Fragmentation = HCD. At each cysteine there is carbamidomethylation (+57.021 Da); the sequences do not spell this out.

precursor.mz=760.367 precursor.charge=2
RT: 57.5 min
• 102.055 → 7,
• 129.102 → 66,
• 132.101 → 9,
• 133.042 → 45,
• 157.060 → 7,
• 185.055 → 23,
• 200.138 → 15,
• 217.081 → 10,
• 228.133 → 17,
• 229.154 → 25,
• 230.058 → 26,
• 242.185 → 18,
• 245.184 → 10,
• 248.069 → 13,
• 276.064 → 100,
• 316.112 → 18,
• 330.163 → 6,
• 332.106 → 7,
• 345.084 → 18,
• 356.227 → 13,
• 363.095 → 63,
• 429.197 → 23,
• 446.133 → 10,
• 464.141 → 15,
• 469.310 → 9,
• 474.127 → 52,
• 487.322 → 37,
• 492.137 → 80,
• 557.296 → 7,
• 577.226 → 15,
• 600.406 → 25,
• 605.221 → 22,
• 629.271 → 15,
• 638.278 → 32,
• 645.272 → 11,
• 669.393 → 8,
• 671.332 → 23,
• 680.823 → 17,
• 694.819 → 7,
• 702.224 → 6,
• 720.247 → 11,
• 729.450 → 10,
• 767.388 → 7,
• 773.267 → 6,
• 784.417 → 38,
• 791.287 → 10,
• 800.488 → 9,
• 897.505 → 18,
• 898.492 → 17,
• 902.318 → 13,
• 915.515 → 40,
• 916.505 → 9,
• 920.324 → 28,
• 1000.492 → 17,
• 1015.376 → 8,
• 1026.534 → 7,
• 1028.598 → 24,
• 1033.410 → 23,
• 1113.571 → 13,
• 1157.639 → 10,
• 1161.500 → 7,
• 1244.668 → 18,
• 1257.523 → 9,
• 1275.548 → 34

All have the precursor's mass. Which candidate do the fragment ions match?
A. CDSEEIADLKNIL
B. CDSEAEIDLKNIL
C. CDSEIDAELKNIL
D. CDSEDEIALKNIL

(C)

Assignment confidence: 99%
Peak assignments:
132.101  y1
245.184  y2
487.322  y4
600.406  y5
729.450  y6
800.488  y7
915.515  y8
1028.598  y9
1157.639  y10
1244.668  y11
276.064  b2
363.095  b3
492.137  b4
605.221  b5
720.247  b6
791.287  b7
920.324  b8
1033.410  b9
1161.500  b10
1275.548  b11
638.278  b11^2
694.819  b12^2
469.310  y4-H2O
897.505  y8-H2O
898.492  y8-NH3
345.084  b3-H2O
474.127  b4-H2O
773.267  b7-H2O
902.318  b8-H2O
629.271  b11-H2O^2
133.042  a1
248.069  a2
464.141  a4
577.226  a5
200.138  internal-NI-CO
217.081  internal-SE
228.133  internal-NI
242.185  internal-LK
316.112  internal-DAE
330.163  internal-SEI
332.106  internal-DSE
356.227  internal-LKN
429.197  internal-EIDA
102.055  imm(E)